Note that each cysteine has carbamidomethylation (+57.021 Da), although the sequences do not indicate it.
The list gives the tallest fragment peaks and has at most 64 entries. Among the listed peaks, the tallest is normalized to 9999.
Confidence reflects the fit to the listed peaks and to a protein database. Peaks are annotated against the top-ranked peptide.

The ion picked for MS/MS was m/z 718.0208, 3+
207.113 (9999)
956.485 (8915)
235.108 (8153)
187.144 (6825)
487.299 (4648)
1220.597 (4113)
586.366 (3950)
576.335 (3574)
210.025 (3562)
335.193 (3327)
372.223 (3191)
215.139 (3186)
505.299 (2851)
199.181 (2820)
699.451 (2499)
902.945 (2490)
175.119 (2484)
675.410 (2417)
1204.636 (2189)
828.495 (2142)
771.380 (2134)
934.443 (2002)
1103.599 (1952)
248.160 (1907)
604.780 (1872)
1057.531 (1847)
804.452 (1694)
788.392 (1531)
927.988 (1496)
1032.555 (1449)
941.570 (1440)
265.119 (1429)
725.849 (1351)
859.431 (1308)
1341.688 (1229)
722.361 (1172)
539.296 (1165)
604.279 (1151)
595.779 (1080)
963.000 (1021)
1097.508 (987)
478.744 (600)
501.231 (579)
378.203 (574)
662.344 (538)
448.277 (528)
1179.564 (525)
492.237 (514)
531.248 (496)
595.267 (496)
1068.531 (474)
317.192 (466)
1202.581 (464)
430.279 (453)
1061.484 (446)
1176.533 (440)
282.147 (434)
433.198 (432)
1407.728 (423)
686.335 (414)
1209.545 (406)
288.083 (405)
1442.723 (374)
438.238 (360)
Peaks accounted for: 248.160 y2 | 335.193 y3 | 448.277 y4 | 505.299 y5 | 576.335 y6 | 675.410 y7 | 804.452 y8 | 1032.555 y10 | 1103.599 y11 | 1204.636 y12 | 1341.688 y13 | 1442.723 y14 | 859.431 y16++ | 902.945 y17++ | 235.108 b2 | 662.344 y13-H2O++ | 207.113 a2
Best candidate: YALSQM(ox)THTADLEVAGLSTK (90%)
PTMs: oxidation on M6 | Elemental formula: C92H150N24O33S | Theoretical neutral mass: 2151.0518 Da | Matched intensity: 37% | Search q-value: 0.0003 | Source protein: Apolipoprotein B-100 (LOC106571178, A0A1S3M854) | Observed mass: 2151.041 Da | Order not fixed by the main ion series: Y1-A2, Q5-M6, D11-L12, T19-K20

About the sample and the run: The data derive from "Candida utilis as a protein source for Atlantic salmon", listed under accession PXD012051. Species: Salmo salar. Conditions of this sample: material: blood plasma. Enzyme: trypsin. Acquisition instrument: Q Exactive.